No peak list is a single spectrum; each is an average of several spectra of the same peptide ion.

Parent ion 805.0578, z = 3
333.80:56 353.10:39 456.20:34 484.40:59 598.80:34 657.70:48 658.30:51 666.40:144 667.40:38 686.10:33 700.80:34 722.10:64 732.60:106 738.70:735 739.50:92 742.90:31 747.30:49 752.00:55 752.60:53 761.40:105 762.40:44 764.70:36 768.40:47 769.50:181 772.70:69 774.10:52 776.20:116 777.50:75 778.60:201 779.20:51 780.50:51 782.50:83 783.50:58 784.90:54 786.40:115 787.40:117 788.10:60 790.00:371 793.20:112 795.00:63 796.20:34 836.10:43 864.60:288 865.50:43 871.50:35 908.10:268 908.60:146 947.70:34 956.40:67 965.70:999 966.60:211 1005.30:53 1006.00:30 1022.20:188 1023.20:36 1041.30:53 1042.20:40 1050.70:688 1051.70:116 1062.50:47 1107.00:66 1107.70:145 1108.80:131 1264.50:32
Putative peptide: SLLGLDSGDLQGGSASSSDPGTHVR
Confidence in the match: 0.99
Modified residues: none
Formula: C98H161N31O40
Share of listed intensity explained: 54%
Backbone bonds with an ion: 11 of 24
Taxon: Rattus norvegicus
Residues whose order the peaks leave open: Q11-D19, P20-R25
Fragment annotation: b5 at 484.40, y6 at 666.40, y6 13C at 667.40, y15++ at 722.10, y23+++ at 738.70, y16-H2O++ at 769.50, y24+++ at 776.20, y16++ at 778.60, y17++ at 836.10, y18++ at 864.60, y19++ at 908.10, y20++ at 965.70, y21++ at 1022.20, y22++ at 1050.70, y23++ at 1107.00

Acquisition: The sample was taken from Rattus norvegicus. Dissociation method: CID. Low-resolution MS/MS; allow 0.5 m/z on fragment masses.